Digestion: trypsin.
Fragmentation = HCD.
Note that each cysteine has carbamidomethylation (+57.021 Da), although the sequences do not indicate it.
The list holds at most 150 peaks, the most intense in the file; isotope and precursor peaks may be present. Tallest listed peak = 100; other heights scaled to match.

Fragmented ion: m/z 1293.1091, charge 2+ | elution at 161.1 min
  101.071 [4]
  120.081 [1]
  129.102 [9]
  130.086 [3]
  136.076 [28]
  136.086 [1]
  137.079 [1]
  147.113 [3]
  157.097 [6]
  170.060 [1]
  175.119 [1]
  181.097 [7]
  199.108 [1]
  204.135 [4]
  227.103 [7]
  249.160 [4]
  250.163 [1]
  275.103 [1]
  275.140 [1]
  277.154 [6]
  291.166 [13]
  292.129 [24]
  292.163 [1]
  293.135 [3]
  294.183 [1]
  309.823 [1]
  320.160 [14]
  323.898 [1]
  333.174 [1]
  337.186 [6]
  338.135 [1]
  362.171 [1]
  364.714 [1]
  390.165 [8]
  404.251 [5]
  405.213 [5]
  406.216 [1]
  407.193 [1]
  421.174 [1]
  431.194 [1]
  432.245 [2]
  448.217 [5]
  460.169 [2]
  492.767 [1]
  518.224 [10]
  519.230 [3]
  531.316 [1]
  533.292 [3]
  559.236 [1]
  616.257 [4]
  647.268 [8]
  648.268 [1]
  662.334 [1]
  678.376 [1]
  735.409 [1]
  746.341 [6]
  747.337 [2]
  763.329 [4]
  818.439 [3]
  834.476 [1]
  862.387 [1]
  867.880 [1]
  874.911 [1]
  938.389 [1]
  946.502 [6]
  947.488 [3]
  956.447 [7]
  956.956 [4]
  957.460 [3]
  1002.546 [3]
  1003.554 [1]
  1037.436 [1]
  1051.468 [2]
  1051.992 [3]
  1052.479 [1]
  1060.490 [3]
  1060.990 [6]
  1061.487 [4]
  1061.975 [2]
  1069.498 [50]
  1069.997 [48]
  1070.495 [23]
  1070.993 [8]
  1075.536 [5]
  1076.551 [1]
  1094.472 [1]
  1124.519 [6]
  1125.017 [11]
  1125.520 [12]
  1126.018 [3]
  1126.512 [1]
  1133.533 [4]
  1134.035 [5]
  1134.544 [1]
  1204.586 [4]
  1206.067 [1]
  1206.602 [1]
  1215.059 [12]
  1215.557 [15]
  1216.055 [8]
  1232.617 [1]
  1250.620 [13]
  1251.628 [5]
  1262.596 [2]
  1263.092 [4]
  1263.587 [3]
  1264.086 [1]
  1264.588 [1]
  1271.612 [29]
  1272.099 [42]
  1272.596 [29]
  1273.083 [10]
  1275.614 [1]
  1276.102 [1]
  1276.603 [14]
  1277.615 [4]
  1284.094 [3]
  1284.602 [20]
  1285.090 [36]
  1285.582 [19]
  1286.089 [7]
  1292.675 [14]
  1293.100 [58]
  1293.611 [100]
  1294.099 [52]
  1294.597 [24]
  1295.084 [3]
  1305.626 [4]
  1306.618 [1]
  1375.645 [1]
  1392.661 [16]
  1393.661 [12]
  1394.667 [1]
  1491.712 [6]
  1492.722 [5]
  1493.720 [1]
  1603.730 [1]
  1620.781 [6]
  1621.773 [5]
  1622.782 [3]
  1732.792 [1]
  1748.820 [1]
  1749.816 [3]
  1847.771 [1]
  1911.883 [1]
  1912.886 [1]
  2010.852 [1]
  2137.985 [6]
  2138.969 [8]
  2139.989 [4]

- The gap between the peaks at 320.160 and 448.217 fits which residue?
  The observed gap, 128.057, agrees with the residue mass of glutamine (Q), 128.059.

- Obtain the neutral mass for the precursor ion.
  2584.204 Da; that is (m/z − 1.00728) times 2.

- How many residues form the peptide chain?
  21 residues.

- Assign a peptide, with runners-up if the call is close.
  (carb)-LYQPEYQEVSTEEQREEISGK
Estimated confidence: 99%
Other possibilities: none found

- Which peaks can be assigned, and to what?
  147.11 → y1 +K
204.14 → y2 +G
291.17 → y3 +S
404.25 → y4 +I
533.29 → y5 +E
662.33 → y6 +E
818.44 → y7 +R
946.50 → y8 +Q
1075.54 → y9 +E
1204.59 → y10 +E
1305.63 → y11 +T
1392.66 → y12 +S
1491.71 → y13 +V
1620.78 → y14 +E
1748.82 → y15 +Q
874.91 → y15++
1911.88 → y16 +Y
956.45 → y16++
2137.99 → y18 +PE
1069.50 → y18++
1133.53 → y19++ +Q
1215.06 → y20++ +Y
157.10 → b1 +(carb)-L
320.16 → b2 +Y
448.22 → b3 +Q
1094.47 → b8
130.09 → y1-NH3
1375.65 → y12-NH3
1603.73 → y14-NH3
1060.49 → y18-H2O++
1060.99 → y18-NH3++
1124.52 → y19-H2O++
1125.02 → y19-NH3++
1206.07 → y20-H2O++
431.19 → b3-NH3
129.10 → a1
292.16 → a2
1284.09 → precursor-H2O++
1284.60 → precursor-NH3++
1293.10 → precursor++
199.11 → internal PE-CO
227.10 → internal PE
292.13 → internal YQ
390.17 → internal PEY
421.17 → internal EYQ
518.22 → internal YQPE
647.27 → internal PEYQE
101.07 → imm. Q
136.08 → imm. Y
137.08 → imm. Y isotope
293.14 → internal YQ isotope
519.23 → internal YQPE isotope
648.27 → internal PEYQE isotope
956.96 → y16++ isotope
957.46 → y16++ 2nd isotope
1061.49 → y18-NH3++ isotope
1070.00 → y18++ isotope
1070.50 → y18++ 2nd isotope
1070.99 → y18++ 3rd isotope
1125.52 → y19-NH3++ isotope
1126.02 → y19-NH3++ 2nd isotope
1126.51 → y19-NH3++ 3rd isotope
1134.04 → y19++ isotope
1134.54 → y19++ 2nd isotope
1215.56 → y20++ isotope
1216.06 → y20++ 2nd isotope
1293.61 → precursor++ isotope
1306.62 → y11 isotope
1393.66 → y12 isotope
1394.67 → y12 2nd isotope
1492.72 → y13 isotope
1493.72 → y13 2nd isotope
1621.77 → y14 isotope
1622.78 → y14 2nd isotope
1912.89 → y16 isotope